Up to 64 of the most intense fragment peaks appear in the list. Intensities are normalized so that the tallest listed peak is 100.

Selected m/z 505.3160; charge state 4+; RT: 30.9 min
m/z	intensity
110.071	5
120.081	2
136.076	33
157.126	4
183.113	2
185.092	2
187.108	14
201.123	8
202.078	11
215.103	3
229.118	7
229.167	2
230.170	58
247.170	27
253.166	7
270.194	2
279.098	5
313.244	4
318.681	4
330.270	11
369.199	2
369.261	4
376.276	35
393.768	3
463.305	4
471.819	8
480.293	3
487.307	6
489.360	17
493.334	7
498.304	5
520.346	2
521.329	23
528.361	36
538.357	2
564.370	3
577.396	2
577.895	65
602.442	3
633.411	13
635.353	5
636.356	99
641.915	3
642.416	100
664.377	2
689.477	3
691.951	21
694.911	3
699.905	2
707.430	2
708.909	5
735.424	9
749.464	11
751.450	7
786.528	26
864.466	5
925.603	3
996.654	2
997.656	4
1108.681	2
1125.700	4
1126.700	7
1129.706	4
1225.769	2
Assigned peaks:
y(1) 376.276
y(2) 489.360
y(3) 602.442
y(4) 689.477
y(5) 786.528
y(5)(2+) 393.768
y(6)(2+) 471.819
y(7)(2+) 528.361
y(8)(2+) 577.895
y(9)(2+) 642.416
y(10)(2+) 691.951
y(11)(2+) 749.464
b(2) 521.329
b(3) 636.356
b(3)(2+) 318.681
b(4) 735.424
b(5) 864.466
b(10)(2+) 708.909
y(6)-17 925.603
y(6)-17(2+) 463.305
y(9)-18(2+) 633.411
b(10)-18(2+) 699.905
a(1) 330.270
a(2) 493.334
a(4) 707.430
internal-SI-18 183.113
internal-PS 185.092
internal-DV-28 187.108
internal-SI 201.123
internal-DV 215.103
internal-VE 229.118
internal-LR 270.194
internal-YD 279.098
internal-VLR 369.261
internal-EVLR 498.304
immonium Y 136.076
intact tag 230.170
Peptide: K[+229.1629]YDVEVLRPSIIK[+229.1629] (99%)
Mods: a TMT 6/10/11-plex tag on K1 and a TMT 6/10/11-plex tag on K13 | Explained intensity: 84% | Backbone bonds with an ion: 11 of 12 | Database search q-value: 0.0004 | Protein: arginine deiminase (AOB46_15270, A0A0N0ZUU9) | Position in protein: 65-77

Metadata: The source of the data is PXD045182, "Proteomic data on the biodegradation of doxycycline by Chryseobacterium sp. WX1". The biological material was derived from Chryseobacterium sp. P567. Recorded for this sample: strain: WX1; material: cells; time: 24 h; medium: doxycycline degradation medium. Proteins were proteolysed with trypsin. Peptides were fragmented with HCD and the spectra were recorded on Orbitrap Exploris 480.